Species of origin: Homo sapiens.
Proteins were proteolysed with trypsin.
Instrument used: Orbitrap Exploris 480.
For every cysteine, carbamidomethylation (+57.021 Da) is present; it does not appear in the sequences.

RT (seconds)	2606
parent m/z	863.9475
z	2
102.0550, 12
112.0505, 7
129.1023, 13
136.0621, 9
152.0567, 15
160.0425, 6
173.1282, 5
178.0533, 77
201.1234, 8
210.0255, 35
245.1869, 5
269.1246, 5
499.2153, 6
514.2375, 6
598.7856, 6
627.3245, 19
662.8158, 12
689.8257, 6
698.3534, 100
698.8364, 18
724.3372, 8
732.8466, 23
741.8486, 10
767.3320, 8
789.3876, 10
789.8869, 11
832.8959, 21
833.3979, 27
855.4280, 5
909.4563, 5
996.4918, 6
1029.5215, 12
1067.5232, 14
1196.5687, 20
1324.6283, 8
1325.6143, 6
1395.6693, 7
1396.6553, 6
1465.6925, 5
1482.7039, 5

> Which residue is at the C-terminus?
It is leucine or isoleucine (L/I).

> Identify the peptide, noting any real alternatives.
RNQDLAPNSAEQASIL
Confidence: firm, 99%

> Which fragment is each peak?
102.06 (imm E); 173.13 (SI-CO internal); 201.12 (SI internal); 245.19 (y2); 499.22 (PNSAE internal); 514.24 (b4); 598.79 (b11(2+)); 627.32 (b5); 662.82 (b12(2+)); 689.83 (b13-NH3(2+)); 698.35 (b6); 732.85 (b14-H2O(2+)); 741.85 (b14(2+)); 789.39 (b15-H2O(2+)); 789.89 (b15-NH3(2+)); 855.43 (p-NH3(2+)); 909.46 (b8); 996.49 (b9); 1029.52 (y10); 1067.52 (b10); 1196.57 (b11); 1324.63 (b12); 1395.67 (b13); 1465.69 (b14-NH3); 1482.70 (b14)

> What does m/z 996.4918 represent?
What appears at m/z 996.4918 is b9, namely the first 9 residues (RNQDLAPNS), charge 1+.

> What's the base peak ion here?
Assignment for m/z 698.3534: b6, i.e. the first 6 residues (RNQDLA), charge 1+.